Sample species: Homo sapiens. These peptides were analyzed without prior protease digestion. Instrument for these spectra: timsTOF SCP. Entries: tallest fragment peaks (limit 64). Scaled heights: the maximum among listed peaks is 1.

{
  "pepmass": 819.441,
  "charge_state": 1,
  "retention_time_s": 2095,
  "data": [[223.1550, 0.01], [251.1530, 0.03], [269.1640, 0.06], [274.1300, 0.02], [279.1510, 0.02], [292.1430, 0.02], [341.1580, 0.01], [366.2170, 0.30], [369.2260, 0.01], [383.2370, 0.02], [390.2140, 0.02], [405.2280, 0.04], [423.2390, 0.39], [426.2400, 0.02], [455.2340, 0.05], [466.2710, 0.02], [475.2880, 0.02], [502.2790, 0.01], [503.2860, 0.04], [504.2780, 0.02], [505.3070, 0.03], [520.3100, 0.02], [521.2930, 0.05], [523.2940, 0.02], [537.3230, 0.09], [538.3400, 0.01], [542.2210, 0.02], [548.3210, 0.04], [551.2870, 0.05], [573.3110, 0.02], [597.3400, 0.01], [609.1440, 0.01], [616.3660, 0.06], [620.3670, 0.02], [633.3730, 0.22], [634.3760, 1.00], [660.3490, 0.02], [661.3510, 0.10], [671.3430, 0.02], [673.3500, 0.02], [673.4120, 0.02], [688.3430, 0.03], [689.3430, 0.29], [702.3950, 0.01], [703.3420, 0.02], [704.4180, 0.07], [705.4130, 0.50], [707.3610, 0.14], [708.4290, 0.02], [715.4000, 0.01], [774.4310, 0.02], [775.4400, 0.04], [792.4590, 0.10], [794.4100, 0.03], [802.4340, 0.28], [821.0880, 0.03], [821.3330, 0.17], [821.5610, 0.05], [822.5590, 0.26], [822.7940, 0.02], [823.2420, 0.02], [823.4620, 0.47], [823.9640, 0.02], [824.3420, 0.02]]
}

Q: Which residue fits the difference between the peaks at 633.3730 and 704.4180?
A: Delta = 71.0450; match: alanine (A) (residue mass 71.0371).

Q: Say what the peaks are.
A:
269.1640,y2
366.2170,y3
423.2390,y4
633.3730,y6
704.4180,y7
551.2870,b6
688.3430,b7
251.1530,y2-H2O
405.2280,y4-H2O
523.2940,a6
660.3490,a7
292.1430,int GPH
502.2790,int PIGPH

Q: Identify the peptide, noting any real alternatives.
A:
1) DAPIGPHL (99%)

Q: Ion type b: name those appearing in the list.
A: b6 and b7.

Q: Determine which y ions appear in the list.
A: y2, y3, y4, y6 and y7.